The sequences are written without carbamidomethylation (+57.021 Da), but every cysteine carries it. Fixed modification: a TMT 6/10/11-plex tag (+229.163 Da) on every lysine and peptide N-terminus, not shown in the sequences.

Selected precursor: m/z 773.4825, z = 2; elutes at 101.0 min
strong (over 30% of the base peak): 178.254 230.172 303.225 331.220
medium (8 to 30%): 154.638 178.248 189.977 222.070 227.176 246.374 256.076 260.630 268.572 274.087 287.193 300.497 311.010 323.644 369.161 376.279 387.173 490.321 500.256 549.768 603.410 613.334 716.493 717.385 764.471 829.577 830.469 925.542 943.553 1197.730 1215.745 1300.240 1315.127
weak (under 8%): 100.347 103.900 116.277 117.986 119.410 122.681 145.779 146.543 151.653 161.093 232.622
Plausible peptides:
1. TP[Oxidation]CILLLNK | moderate, 75%
Neutral mass: 1544.950 Da
Ions assigned: 230.172 [whole tag] | 303.225 [a(1)] | 331.220 [b(1)] | 376.279 [y(1)] | 387.173 [int P[Oxidation]CI] | 490.321 [y(2)] | 500.256 [int P[Oxidation]CIL] | 603.410 [y(3)] | 716.493 [y(4)] | 717.385 [b(4)] | 764.471 [prec-H2O^2+] | 829.577 [y(5)] | 830.469 [b(5)] | 925.542 [b(6)-H2O] | 943.553 [b(6)] | 1215.745 [y(8)]

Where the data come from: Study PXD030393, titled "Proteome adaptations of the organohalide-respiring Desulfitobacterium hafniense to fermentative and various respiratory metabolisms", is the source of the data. The sample was taken from Desulfitobacterium hafniense DCB-2. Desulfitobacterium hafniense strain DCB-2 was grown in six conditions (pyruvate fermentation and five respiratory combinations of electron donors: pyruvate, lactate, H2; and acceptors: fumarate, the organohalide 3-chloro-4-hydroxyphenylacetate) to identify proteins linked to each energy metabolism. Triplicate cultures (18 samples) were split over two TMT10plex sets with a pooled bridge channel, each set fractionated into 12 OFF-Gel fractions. The sample: strain: DCB-2; material: cells; extract: OFF-Gel peptide fraction; fraction: 11. The proteins had been digested by trypsin. The instrument was Orbitrap Fusion Lumos, and the fragmentation method was HCD.